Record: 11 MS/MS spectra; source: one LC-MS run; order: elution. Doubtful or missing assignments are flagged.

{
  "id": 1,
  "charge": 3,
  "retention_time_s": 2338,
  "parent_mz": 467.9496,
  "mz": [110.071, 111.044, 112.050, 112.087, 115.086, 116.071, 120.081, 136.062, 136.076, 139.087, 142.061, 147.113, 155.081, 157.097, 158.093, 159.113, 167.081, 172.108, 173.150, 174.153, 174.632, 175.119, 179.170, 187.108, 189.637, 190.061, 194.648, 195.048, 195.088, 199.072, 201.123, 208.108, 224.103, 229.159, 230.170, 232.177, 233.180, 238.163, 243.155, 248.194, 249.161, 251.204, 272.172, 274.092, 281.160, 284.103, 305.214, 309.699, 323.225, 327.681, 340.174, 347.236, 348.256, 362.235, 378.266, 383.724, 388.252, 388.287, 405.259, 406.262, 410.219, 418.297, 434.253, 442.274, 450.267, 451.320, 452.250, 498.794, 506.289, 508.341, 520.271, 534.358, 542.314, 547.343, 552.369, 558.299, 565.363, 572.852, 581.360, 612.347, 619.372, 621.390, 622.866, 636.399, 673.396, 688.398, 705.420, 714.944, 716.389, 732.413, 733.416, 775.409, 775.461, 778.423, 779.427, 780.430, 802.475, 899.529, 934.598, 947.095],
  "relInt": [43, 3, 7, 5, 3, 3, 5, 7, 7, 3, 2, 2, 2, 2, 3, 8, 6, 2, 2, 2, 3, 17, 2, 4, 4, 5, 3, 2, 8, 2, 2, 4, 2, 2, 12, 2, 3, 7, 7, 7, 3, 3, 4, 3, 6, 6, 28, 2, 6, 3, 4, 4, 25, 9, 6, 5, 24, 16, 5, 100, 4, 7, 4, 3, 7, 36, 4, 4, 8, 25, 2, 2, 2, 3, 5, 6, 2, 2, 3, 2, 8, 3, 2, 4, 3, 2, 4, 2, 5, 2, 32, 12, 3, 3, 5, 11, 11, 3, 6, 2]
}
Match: (tmtpro)-TPPPS(-h2o)QGK(tmtpro)
Estimated confidence: 0.90
Ions assigned: y1 (451.320); y2 (508.341); y3 (636.399); y4 (705.420); y5 (802.475); y6 (899.529); y6++ (450.267); y7++ (498.794); b1 (406.262); y3-NH3 (619.372); y4-NH3 (688.398); a1 (378.266); tag ion (305.214)

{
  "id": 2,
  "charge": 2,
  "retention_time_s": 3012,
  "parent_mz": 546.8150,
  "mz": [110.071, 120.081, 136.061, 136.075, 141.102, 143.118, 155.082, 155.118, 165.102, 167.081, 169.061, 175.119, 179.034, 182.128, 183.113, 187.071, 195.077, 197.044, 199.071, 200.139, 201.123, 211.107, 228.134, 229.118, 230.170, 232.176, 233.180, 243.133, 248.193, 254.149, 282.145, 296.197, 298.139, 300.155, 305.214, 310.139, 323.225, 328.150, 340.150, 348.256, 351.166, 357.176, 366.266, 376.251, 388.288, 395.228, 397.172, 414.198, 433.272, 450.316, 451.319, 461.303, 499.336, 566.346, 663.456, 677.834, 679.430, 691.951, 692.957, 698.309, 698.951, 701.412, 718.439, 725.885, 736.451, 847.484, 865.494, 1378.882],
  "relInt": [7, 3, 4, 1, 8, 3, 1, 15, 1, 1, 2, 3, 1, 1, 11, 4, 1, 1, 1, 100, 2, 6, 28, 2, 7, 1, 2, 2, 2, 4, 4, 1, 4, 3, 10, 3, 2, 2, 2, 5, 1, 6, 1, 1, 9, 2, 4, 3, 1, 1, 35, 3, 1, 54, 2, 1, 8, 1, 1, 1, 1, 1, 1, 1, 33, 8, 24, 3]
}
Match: NIEGIDK(tmtpro)
Estimated confidence: 0.98
Ions assigned: y1 (451.319); y2 (566.346); y3 (679.430); y4 (736.451); y5 (865.494); b2 (228.134); b3 (357.176); b4 (414.198); y4-H2O (718.439); y5-H2O (847.484); b2-NH3 (211.107); b3-NH3 (340.150); b4-NH3 (397.172); a2 (200.139); int(EG-H2O) (169.061); int(EG) (187.071); int(ID-CO) (201.123); int(ID) (229.118); int(IE) (243.133); int(IEG-H2O) (282.145); int(IEG) (300.155); tag ion (305.214)

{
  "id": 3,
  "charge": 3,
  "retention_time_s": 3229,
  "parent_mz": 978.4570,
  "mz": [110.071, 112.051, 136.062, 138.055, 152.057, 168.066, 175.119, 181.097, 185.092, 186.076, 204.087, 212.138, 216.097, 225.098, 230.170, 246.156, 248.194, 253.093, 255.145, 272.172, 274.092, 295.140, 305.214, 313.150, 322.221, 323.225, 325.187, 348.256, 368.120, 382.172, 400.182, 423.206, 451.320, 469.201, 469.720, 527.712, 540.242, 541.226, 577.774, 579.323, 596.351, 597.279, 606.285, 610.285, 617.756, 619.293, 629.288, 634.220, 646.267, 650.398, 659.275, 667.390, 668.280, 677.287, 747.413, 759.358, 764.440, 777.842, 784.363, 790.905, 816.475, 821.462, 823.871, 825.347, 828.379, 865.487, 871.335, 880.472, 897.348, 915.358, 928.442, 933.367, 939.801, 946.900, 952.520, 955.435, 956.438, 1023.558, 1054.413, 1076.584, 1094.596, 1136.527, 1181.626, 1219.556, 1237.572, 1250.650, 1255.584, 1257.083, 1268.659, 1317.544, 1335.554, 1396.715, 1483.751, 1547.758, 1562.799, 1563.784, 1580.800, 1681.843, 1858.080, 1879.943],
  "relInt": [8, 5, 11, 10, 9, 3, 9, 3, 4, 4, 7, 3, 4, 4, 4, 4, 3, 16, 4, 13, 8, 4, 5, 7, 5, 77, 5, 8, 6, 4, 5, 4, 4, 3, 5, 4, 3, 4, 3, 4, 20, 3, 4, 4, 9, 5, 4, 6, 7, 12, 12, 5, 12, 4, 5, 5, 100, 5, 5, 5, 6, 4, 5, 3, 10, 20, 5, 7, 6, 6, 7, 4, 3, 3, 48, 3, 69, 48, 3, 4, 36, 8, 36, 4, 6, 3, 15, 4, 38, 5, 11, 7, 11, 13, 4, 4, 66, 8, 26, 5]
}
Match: (tmtpro)-N(deam)HDS(ph)SQPTTPSQSSAASTPAPNLPR
Estimated confidence: 0.90
Ions assigned: y1 (175.119); y2 (272.172); y5 (596.351); y6 (667.390); y7 (764.440); y8 (865.487); y9 (952.520); y10 (1023.558); y11 (1094.596); y12 (1181.626); y13 (1268.659); y14 (1396.715); y15 (1483.751); y16 (1580.800); y16++ (790.905); y17 (1681.843); y19 (1879.943); b6 (1054.413); b6++ (527.712); b9++ (677.287); y2-NH3 (255.145); y5-NH3 (579.323); y7-NH3 (747.413); y11-H2O (1076.584); y13-H2O (1250.650); y16-H2O (1562.799); y16-NH3 (1563.784); b5-H3PO4 (828.379); b6-H3PO4 (956.438); b8-H3PO4++ (577.774); b8-H2O++ (617.756); b9-H3PO4 (1255.584); b9-H2O (1335.554); b9-H2O++ (668.280); b12-H3PO4++ (784.363); b15-H2O++ (946.900); int(PS) (185.092); int(SQ) (216.097); int(HD-CO) (225.098); int(HD) (253.093); int(SQP-H2O) (295.140); int(SQP) (313.150); int(PNL) (325.187); int(PSQS) (400.182); imm. H (110.071); tag ion (305.214)

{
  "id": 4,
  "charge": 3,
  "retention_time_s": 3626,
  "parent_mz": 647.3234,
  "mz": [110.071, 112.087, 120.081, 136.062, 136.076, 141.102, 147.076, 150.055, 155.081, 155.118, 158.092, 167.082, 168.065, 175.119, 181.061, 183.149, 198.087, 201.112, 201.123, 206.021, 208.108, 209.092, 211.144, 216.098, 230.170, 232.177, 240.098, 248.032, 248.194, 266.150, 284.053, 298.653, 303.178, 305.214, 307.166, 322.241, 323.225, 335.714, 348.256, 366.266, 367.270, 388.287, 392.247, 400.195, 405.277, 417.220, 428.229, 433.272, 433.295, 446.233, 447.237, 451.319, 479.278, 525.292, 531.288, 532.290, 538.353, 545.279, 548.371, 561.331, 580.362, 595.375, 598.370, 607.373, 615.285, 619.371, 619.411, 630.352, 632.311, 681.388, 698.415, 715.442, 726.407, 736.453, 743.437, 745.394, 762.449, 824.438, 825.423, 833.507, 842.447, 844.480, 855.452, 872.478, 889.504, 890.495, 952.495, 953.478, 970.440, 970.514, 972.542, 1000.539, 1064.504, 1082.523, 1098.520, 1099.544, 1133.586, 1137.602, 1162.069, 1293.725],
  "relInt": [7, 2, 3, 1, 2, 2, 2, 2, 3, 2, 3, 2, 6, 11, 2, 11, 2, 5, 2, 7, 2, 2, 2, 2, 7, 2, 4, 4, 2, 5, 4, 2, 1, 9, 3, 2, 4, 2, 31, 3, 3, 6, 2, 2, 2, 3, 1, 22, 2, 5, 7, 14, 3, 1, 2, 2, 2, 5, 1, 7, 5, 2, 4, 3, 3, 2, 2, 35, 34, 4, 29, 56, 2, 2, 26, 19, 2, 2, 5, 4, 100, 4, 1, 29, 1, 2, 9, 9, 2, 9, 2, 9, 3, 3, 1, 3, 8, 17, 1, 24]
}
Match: (tmtpro)-QQS(ph)LQ(deam)QPLSQNQR
Estimated confidence: 0.90
Ions assigned: y1 (175.119); y2 (303.178); y3 (417.220); y4 (545.279); y5 (632.311); y6 (745.394); y7 (842.447); y8 (970.514); y9 (1099.544); b1 (433.272); b2 (561.331); b6 (1098.520); y1-NH3 (158.092); y3-NH3 (400.195); y5-NH3 (615.285); y7-H2O (824.438); y7-NH3 (825.423); y8-H2O (952.495); y8-NH3 (953.478); y9-NH3 (1082.523); b3-H3PO4 (630.352); b4-H3PO4 (743.437); b5-H3PO4 (872.478); b6-H3PO4 (1000.539); a1 (405.277); int(PL-CO) (183.149); int(SQ-H2O) (198.087); int(LS) (201.123); int(PL) (211.144); int(SQ) (216.098); imm. R-NH3 (112.087); tag ion (305.214)

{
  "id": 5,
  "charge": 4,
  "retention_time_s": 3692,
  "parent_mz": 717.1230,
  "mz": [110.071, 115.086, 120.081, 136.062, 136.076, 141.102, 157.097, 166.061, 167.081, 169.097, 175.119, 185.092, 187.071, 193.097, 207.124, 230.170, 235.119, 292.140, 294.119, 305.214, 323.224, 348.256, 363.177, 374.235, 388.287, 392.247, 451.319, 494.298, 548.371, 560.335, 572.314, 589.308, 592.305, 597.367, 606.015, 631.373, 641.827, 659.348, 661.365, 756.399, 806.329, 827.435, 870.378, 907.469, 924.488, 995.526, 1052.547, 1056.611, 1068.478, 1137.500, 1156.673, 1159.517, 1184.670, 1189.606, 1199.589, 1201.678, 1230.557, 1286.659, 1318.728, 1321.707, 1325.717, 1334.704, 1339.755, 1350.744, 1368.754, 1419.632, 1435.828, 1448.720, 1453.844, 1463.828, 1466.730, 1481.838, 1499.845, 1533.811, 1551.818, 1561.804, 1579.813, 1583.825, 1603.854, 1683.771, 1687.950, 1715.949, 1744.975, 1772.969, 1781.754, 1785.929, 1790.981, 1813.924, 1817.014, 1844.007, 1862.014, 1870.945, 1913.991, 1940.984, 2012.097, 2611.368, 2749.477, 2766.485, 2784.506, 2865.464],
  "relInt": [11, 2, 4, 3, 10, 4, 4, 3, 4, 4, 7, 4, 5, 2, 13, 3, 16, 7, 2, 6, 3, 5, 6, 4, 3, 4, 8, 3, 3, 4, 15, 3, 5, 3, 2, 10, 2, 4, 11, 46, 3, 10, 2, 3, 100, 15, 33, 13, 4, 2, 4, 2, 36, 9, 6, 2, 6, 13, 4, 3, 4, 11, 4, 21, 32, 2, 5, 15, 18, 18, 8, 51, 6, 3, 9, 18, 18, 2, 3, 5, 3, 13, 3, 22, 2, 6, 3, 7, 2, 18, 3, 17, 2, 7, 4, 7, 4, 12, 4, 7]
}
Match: (tmtpro)-ASRPLSAS(ph)QPSLPHGAPAPSPAASAR
Estimated confidence: 0.75
Close rivals: (tmtpro)-ASRPLS(ph)ASQPSLPHGAPAPSPAASAR (confidence 0.15); (tmtpro)-AS(ph)RPLSASQPSLPHGAPAPSPAASAR (confidence 0.10)
Ions assigned for the leading candidate: y1 (175.119); y6 (572.314); y7 (659.348); y8 (756.399); y9 (827.435); y10 (924.488); y11 (995.526); y12 (1052.547); y13 (1189.606); y14 (1286.659); y17 (1583.825); b7++ (494.298); b9++ (641.827); b11 (1466.730); b12 (1579.813); b14 (1813.924); b14++ (907.469); b15 (1870.945); b8-H3PO4 (1056.611); b9-H3PO4 (1184.670); b11-H3PO4 (1368.754); b11-H2O (1448.720); b12-H3PO4 (1481.838); b12-H2O (1561.804); b14-H3PO4 (1715.949); b15-H3PO4 (1772.969); b16-H3PO4 (1844.007); b18-H3PO4 (2012.097); a1 (348.256); a12 (1551.818); a14 (1785.929); parent (2865.464); int(AP-CO) (141.102); int(PS-CO) (157.097); int(PS-H2O) (167.081); int(AP) (169.097); int(PS) (185.092); int(PH-CO) (207.124); int(PH) (235.119); int(PHG) (292.140); int(PHGA) (363.177); int(PSLPHG) (589.308); imm. H (110.071); tag ion (305.214)

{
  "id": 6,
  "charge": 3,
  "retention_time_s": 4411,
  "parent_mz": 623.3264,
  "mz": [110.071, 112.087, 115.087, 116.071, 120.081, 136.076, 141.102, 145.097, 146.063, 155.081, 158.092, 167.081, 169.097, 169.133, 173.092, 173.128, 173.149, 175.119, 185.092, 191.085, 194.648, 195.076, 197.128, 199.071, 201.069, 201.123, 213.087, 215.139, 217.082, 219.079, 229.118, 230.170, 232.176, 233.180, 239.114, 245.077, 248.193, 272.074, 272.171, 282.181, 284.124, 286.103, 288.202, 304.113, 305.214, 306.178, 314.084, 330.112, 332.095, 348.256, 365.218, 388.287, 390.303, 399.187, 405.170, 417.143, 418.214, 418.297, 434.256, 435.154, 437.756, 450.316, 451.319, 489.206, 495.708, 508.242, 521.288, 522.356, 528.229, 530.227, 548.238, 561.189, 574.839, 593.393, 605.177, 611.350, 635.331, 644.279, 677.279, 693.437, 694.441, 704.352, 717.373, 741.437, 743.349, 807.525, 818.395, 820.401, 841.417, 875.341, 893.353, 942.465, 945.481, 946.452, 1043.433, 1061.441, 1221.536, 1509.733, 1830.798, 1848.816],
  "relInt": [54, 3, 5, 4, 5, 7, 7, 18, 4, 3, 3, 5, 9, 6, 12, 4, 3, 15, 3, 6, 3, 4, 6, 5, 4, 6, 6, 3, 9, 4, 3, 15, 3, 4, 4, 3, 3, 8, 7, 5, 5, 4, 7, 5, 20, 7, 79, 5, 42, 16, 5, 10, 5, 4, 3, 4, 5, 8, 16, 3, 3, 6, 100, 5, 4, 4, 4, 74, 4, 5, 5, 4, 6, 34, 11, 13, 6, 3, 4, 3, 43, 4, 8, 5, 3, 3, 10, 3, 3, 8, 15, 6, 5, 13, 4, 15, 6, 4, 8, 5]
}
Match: MSESLETDPAITAAK(tmtpro)
Estimated confidence: 0.99
Ions assigned: y1 (451.319); y2 (522.356); y3 (593.393); y4 (694.441); y5 (807.525); b2 (219.079); b4 (435.154); b5 (548.238); b6 (677.279); b8 (893.353); b10 (1061.441); b2-H2O (201.069); b3-H2O (330.112); b4-H2O (417.143); b5-H2O (530.227); b8-H2O (875.341); b10-H2O (1043.433); a2 (191.085); int(PAI) (282.181); int(DPA) (284.124); int(SES-H2O) (286.103); int(SES) (304.113); tag ion (305.214)

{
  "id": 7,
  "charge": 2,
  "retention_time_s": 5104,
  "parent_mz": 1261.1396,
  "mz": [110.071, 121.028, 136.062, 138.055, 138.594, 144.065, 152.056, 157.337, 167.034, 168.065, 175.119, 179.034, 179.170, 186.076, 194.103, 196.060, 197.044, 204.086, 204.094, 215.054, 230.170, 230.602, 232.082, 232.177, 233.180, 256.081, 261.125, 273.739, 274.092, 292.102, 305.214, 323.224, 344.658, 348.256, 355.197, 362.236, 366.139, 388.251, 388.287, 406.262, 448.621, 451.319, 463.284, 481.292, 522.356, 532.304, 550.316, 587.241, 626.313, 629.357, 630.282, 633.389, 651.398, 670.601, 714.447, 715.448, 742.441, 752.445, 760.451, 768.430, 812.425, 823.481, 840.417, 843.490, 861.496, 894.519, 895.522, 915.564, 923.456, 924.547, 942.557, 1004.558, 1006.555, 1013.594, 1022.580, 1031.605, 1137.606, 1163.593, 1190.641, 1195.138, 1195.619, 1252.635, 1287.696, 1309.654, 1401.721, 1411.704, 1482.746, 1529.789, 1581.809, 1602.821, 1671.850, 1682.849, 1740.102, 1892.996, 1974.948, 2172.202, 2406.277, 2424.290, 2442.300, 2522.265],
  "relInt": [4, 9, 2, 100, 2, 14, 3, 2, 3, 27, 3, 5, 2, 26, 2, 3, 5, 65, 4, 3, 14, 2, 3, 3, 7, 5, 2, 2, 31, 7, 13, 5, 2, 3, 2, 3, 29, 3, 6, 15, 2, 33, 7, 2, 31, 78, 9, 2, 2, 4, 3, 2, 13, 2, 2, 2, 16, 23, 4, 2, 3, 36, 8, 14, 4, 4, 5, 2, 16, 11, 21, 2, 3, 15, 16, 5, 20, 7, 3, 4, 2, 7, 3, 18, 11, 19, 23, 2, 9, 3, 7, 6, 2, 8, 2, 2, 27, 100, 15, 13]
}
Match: (tmtpro)-TGSPLTVAT(ph)GN(deam)DQAATEAK(tmtpro)
Estimated confidence: 0.90
Ions assigned: y1 (451.319); y2 (522.356); y3 (651.398); y4 (752.445); y5 (823.481); y6 (894.519); y7 (1022.580); y8 (1137.606); y9 (1252.635); y10 (1309.654); b1 (406.262); b2 (463.284); b3 (550.316); b5 (760.451); b6 (861.496); b8 (1031.605); y3-H2O (633.389); b3-H2O (532.304); b4-H2O (629.357); b5-H2O (742.441); b6-H2O (843.490); b7-H2O (942.557); b8-H2O (1013.594); b12-H3PO4 (1401.721); b13-H3PO4 (1529.789); b15-H3PO4 (1671.850); int(GSPL) (355.197); tag ion (305.214); y6 isotope (895.522)

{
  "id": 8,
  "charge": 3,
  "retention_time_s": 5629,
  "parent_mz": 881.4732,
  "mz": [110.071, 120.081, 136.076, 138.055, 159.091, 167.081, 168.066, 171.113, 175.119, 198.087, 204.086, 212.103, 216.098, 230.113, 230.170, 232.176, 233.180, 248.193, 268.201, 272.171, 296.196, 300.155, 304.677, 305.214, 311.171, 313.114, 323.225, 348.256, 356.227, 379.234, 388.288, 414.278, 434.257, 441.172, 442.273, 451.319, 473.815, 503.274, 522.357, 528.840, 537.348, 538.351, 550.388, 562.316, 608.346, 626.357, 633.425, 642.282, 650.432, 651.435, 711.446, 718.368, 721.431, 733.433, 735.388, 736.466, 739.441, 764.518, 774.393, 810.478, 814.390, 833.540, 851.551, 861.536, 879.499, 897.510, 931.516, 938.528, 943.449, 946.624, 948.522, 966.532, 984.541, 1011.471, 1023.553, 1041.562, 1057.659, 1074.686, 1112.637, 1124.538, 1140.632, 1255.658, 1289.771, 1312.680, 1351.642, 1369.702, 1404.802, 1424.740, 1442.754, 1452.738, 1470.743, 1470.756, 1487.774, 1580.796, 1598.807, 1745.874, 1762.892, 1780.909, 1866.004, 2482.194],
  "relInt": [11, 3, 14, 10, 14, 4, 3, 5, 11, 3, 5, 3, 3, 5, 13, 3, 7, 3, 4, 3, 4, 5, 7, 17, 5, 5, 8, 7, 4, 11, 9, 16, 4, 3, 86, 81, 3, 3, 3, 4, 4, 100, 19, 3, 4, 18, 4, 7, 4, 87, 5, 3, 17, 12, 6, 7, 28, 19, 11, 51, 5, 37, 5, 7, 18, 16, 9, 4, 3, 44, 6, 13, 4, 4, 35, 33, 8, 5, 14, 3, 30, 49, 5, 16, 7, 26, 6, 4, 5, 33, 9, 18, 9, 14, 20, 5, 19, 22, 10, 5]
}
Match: (tmtpro)-HPSLASSGVN(deam)GGTQLS(ph)ILSK(tmtpro)
Estimated confidence: 0.90
Ions assigned: y1 (451.319); y2 (538.351); y3 (651.435); y4 (764.518); y5 (931.516); b1 (442.273); b3 (626.357); b4 (739.441); b5 (810.478); b6 (897.510); b7 (984.541); b8 (1041.562); b9 (1140.632); b10 (1255.658); b11 (1312.680); b12 (1369.702); b13 (1470.756); b14 (1598.807); y3-H2O (633.425); y5-H3PO4 (833.540); y6-H3PO4 (946.624); y6-H3PO4++ (473.815); y7-H3PO4 (1074.686); y10-H3PO4 (1289.771); y11-H3PO4 (1404.802); b3-H2O (608.346); b3-H2O++ (304.677); b4-H2O (721.431); b6-H2O (879.499); b7-H2O (966.532); b8-H2O (1023.553); b13-H2O (1452.738); b14-H2O (1580.796); b16-H3PO4 (1780.909); a1 (414.278); a4 (711.446); a9 (1112.637); a13 (1442.754); int(GGT-H2O) (198.087); int(TQ-H2O) (212.103); int(GGT) (216.098); int(TQ) (230.113); imm. H (110.071); tag ion (305.214)

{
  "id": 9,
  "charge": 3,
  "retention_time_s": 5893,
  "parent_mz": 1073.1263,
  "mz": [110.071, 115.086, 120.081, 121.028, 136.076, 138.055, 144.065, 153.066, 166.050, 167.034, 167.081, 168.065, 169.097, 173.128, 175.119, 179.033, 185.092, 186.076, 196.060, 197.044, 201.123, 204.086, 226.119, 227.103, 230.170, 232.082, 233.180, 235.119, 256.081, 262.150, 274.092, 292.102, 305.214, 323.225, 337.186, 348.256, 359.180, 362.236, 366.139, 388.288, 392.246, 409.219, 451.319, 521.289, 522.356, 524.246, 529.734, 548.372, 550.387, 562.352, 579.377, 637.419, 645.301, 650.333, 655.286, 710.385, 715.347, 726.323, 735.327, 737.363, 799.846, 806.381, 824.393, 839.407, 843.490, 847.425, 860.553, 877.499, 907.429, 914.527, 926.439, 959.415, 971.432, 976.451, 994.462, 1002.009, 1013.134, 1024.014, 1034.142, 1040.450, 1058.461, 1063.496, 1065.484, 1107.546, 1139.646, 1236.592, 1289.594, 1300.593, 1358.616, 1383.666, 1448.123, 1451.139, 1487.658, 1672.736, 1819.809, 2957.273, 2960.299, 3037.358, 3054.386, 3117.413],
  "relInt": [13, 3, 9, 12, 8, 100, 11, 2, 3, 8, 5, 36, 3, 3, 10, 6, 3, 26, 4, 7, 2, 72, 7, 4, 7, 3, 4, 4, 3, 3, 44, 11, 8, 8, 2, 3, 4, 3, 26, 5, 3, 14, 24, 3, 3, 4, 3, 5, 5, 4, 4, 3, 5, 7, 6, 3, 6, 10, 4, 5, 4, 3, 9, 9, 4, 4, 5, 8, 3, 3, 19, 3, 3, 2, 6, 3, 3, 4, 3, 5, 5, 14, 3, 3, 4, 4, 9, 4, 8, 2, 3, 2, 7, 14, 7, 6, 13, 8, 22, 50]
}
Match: (tmtpro)-SEQ(deam)S(ph)SM(ox)SIEFGQESPEHSLAMDFSR
Estimated confidence: 0.55
Close rivals: (tmtpro)-SEQSSM(ox)SIEFGQES(ph)PEHSLAMDFSR picked at isotope +1 (confidence 0.35)
Ions assigned for the leading candidate: y1 (175.119); y2 (262.150); y3 (409.219); y4 (524.246); y5 (655.286); y6 (726.323); y7 (839.407); y8 (926.439); y9 (1063.496); y11 (1289.594); y11++ (645.301); b1 (392.246); b2 (521.289); b3 (650.333); y12-H2O (1358.616); y13-H2O (1487.658); y15-H2O (1672.736); y16-H2O (1819.809); b5-H3PO4 (806.381); imm. H (110.071); imm. F (120.081); tag ion (305.214)

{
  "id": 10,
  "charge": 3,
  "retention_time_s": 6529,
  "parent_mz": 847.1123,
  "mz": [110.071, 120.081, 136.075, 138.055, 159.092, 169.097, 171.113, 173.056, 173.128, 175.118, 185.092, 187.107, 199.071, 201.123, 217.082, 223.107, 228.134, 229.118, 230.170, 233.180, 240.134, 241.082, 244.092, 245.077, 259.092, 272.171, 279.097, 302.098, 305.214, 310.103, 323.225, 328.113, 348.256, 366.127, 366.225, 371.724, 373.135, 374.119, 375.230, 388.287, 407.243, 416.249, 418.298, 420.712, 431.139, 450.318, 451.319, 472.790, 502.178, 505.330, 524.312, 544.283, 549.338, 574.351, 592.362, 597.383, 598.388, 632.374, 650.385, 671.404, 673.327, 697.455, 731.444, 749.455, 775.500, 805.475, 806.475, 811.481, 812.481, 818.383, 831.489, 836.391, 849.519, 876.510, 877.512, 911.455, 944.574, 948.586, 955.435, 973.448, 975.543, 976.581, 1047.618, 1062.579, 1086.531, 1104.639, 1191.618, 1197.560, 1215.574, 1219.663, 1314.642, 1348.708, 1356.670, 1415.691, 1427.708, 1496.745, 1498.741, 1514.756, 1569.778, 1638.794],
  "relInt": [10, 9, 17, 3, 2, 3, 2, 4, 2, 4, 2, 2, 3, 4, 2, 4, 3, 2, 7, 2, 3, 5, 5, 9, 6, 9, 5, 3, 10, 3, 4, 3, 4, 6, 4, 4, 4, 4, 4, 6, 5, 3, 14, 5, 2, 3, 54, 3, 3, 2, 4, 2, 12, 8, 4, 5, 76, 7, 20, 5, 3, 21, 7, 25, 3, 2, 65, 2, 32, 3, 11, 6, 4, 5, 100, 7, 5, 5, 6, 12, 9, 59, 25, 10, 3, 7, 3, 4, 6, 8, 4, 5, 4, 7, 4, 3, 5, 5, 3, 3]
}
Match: (tmtpro)-SLS(ph)PAAIVTVELHYEQGSPR picked at isotope +1
Estimated confidence: 0.75
Close rivals: (tmtpro)-SLSPAAIVT(ph)VELHYEQGSPR picked at isotope +1 (confidence 0.15)
Ions assigned for the leading candidate: y1 (175.118); y2 (272.171); y5 (544.283); y6 (673.327); y7 (836.391); y8 (973.448); y9 (1086.531); y10 (1215.574); y11 (1314.642); y12 (1415.691); y13 (1514.756); b2 (505.330); b6 (911.455); y7-H2O (818.383); y8-H2O (955.435); y10-H2O (1197.560); y13-H2O (1496.745); b3-H3PO4 (574.351); b4-H3PO4 (671.404); imm. H (110.071); imm. Y (136.075); tag ion (305.214)

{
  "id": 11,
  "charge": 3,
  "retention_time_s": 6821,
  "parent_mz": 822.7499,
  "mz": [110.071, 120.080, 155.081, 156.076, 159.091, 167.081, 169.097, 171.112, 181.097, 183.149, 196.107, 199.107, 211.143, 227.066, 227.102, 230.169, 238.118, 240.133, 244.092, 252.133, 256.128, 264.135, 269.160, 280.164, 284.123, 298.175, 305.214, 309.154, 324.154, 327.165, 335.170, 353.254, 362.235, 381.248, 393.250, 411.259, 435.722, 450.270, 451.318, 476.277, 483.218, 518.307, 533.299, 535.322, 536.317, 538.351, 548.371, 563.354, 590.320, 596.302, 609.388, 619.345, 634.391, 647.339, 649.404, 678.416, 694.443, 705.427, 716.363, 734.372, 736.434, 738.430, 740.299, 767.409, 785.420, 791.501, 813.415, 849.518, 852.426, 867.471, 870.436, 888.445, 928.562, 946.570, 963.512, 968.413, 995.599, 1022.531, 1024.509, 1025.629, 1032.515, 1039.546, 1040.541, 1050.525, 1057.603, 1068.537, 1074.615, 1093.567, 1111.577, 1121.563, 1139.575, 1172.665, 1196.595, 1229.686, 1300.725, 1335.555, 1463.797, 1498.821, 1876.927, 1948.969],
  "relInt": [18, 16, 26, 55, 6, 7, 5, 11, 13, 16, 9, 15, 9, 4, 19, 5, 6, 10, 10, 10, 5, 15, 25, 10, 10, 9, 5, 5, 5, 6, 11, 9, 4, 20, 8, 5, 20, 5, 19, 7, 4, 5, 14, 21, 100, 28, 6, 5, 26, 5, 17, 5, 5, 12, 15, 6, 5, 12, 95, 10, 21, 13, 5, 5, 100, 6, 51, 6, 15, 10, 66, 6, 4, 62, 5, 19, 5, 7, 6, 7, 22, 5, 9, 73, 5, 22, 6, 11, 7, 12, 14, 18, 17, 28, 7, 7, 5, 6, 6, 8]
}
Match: (tmtpro)-GGGGGGS(ph)PGPTAGPEPLSLPGILH
Estimated confidence: 0.99
Ions assigned: y1 (156.076); y2 (269.160); y5 (536.317); y6 (649.404); y7 (736.434); y8 (849.518); y9 (946.570); y11 (1172.665); y12 (1229.686); y13 (1300.725); y15 (1498.821); y19 (1876.927); b1 (362.235); b3 (476.277); b4 (533.299); b5 (590.320); b6 (647.339); b9 (968.413); y9-H2O (928.562); y10-H2O (1057.603); b7-H3PO4 (716.363); b8-H3PO4 (813.415); b9-H3PO4 (870.436); b11-H3PO4 (1068.537); b12-H3PO4 (1139.575); b13-H3PO4 (1196.595); a6 (619.345); int(PG) (155.081); int(GI) (171.112); int(PT-H2O) (181.097); int(PL-CO) (183.149); int(PT) (199.107); int(PL) (211.143); int(PE) (227.102); int(GPT-H2O) (238.118); int(PGP) (252.133); int(GPT) (256.128); int(PLS-H2O) (280.164); int(GPE) (284.123); int(PLS) (298.175); int(PEP) (324.154); int(GPTA) (327.165); int(LPGI) (381.248); int(PLSL) (411.259); imm. H (110.071); tag ion (305.214)

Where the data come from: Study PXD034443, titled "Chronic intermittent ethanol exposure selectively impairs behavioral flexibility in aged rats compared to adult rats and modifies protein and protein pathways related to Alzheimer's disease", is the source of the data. Species: Rattus norvegicus. Conditions of this sample: material: hippocampus; time: aged (70 weeks old at start); extract: phosphopeptide enrichment; tmt mix: ethanol gavage and water gavage rats; fraction: 4. The sample was digested using trypsin. Spectrometer: Q Exactive HF.